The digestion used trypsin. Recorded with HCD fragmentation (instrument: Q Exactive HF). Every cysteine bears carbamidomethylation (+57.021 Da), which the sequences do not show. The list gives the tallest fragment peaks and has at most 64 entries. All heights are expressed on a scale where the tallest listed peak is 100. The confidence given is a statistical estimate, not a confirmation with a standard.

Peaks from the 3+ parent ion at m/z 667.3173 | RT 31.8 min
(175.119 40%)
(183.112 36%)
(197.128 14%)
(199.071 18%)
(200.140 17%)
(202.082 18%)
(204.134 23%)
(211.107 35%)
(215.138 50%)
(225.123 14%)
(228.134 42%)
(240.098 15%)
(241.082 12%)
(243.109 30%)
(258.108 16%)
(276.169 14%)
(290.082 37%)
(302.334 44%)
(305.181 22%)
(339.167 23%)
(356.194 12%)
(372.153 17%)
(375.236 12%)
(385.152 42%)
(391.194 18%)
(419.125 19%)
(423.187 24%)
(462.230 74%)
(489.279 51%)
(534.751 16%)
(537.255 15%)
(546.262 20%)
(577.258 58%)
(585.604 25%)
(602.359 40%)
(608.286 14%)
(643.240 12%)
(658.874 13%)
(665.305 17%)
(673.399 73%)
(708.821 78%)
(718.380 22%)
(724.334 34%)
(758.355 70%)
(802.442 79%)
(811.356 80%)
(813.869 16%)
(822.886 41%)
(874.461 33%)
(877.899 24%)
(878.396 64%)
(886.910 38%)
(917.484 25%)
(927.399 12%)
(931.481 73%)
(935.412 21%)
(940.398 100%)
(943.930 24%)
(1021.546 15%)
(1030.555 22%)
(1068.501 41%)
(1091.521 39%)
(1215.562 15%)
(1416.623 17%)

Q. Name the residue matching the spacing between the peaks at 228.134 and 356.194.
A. The step is 128.060; glutamine (Q) has residue mass 128.059 and matches it.

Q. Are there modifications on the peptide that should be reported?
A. No modification to report.

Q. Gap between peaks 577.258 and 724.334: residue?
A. The step is 147.076; phenylalanine (F) has residue mass 147.068 and matches it.

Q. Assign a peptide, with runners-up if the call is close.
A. LNQEVSNFKESFDASER 0.99

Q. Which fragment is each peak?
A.
y1	175.119
y3	391.194
y4	462.230
y5	577.258
y6	724.334
y7	811.356
y8	940.398
y9	1068.501
y9²⁺	534.751
y10	1215.562
y10²⁺	608.286
y11²⁺	665.305
y12	1416.623
y12²⁺	708.821
y13²⁺	758.355
y14²⁺	822.886
y15²⁺	886.910
y16²⁺	943.930
b2	228.134
b3	356.194
y14-H2O²⁺	813.869
y15-H2O²⁺	877.899
y15-NH3²⁺	878.396
y16-NH3²⁺	935.412
b2-NH3	211.107
b3-NH3	339.167
a2	200.140
SN internal	202.082
QE-H2O internal	240.098
NQ internal	243.109
QE internal	258.108
FK internal	276.169
NQE internal	372.153
Further peaks fit a co-eluting peptide: ELCEEAINSIR, charge 2, m/z 667.32; its peaks: y3 375.236, y4 489.279, y5 602.359, y6 673.399, y7 802.442, y8 931.481, y9 1091.521